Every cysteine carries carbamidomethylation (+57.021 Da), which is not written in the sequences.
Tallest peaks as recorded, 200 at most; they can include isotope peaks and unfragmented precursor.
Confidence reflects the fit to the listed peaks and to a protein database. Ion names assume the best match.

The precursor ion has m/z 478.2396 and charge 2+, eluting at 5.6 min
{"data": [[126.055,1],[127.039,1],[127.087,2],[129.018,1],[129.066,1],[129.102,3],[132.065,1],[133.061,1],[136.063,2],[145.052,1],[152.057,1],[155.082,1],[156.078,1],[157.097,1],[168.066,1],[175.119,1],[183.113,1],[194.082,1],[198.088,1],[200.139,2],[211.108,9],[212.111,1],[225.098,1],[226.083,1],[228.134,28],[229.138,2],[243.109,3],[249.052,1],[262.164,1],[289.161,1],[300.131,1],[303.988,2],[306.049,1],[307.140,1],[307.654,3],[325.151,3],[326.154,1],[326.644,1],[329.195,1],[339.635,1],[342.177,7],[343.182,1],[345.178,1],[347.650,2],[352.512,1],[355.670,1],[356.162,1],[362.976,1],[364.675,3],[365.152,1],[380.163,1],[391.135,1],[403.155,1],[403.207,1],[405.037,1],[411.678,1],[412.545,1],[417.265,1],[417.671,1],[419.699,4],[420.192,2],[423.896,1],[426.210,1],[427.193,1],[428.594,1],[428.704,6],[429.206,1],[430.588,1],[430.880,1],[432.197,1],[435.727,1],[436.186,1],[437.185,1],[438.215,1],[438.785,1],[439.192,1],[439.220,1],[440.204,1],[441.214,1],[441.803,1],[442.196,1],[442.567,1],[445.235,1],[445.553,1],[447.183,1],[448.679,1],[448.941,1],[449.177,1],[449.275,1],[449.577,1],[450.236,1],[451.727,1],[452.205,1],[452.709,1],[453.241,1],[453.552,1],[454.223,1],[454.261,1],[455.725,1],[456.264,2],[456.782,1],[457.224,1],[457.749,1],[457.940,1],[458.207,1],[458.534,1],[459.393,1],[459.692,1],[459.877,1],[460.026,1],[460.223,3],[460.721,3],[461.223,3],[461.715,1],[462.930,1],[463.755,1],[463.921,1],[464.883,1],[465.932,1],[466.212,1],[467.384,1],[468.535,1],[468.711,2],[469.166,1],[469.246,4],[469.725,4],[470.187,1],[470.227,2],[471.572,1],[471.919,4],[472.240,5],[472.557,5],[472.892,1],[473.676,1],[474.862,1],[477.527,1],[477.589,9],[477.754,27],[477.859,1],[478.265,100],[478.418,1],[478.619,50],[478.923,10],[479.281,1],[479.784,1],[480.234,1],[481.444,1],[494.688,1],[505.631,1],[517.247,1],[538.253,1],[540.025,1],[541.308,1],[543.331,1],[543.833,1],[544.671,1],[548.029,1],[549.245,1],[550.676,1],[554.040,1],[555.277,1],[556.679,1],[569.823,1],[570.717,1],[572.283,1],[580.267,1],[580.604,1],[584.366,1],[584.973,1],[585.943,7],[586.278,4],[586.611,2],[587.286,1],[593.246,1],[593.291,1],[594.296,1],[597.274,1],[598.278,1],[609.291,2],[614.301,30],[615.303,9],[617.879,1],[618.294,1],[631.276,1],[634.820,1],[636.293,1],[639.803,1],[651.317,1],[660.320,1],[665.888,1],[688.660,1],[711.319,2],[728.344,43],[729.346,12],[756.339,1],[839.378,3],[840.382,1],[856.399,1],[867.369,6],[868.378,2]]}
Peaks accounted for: y1 = 175.119 | y2 = 289.161 | y3 = 403.207 | y4 = 517.247 | y5 = 614.301 | y5++ = 307.654 | y6 = 728.344 | y6++ = 364.675 | y7 = 856.399 | y7++ = 428.704 | b2 = 228.134 | b3 = 342.177 | y5-NH3 = 597.274 | y6-NH3 = 711.319 | y6-NH3++ = 356.162 | y7-NH3 = 839.378 | y7-NH3++ = 420.192 | b2-NH3 = 211.108 | b3-NH3 = 325.151 | a2 = 200.139 | parent-NH3++ = 469.725 | QN internal = 243.109 | b2-NH3 M+1 = 212.111 | b2 M+1 = 229.138 | b3-NH3 M+1 = 326.154 | b3 M+1 = 343.182 | y7++ M+1 = 429.206 | parent-NH3++ M+1 = 470.227 | y5-NH3 M+1 = 598.278 | y5 M+1 = 615.303 | y6 M+1 = 729.346 | y7-NH3 M+1 = 840.382
Interpretation: VQNPNNNR, 99%
Chemical formula: C37H62N16O14; Error: +1.6 ppm; Matched intensity: 33%; Backbone bonds with an ion: 7 of 7; From protein: Tetratricopeptide repeat protein 1 (TTC1, Q99614); Residues: 285-292; Residues whose order the peaks leave open: none

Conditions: Material from Homo sapiens was analysed. Sample conditions: strain: A375; material: melanoma cells; extract: MHC class I immunopeptides (mild acid elution); method: Orbitrap Astral, data dependent acquisition. The peptides were analyzed without enzymatic digestion. Fragmentation by HCD.